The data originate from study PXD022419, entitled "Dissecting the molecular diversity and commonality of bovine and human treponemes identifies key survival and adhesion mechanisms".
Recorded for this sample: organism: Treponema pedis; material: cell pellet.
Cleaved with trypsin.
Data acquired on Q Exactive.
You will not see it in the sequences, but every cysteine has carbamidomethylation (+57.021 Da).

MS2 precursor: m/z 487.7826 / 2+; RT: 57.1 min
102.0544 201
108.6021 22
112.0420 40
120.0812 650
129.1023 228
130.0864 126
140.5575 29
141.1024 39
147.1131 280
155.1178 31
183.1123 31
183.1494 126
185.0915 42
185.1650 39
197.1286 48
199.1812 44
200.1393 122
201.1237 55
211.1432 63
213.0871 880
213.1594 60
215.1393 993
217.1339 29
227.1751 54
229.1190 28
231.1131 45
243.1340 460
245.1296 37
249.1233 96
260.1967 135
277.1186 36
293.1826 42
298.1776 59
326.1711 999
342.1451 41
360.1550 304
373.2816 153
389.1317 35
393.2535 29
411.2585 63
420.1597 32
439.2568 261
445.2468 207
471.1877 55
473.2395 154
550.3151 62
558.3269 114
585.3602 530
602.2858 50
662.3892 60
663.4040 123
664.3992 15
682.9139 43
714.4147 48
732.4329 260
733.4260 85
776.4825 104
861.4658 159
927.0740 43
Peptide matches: {"IEFPDLLK": 0.99}
Molecular formula: C47H75N9O13 | Mass error: +2.3 ppm | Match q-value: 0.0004 | Precursor neutral mass: 973.551 Da
Identified fragments: internal PDL at 326.1711; a2 at 215.1393; internal PD at 213.0871; imm F at 120.0812; y5 at 585.3602; b2 at 243.1340; internal FPD at 360.1550; y1 at 147.1131; internal PDLL at 439.2568; y6 at 732.4329; y1-H2O at 129.1023; imm E at 102.0544; y7 at 861.4658; internal FPDL at 473.2395; y3 at 373.2816; y2 at 260.1967; y1-NH3 at 130.0864; internal EF-CO at 249.1233; internal DL-CO at 201.1237; internal LL at 227.1751; b5 at 602.2858; y6-H2O at 714.4147; internal LL-CO at 199.1812; y5²⁺ at 293.1826; internal PD-CO at 185.0915; internal FP at 245.1296; internal EF at 277.1186; internal FP-CO at 217.1339; internal DL at 229.1190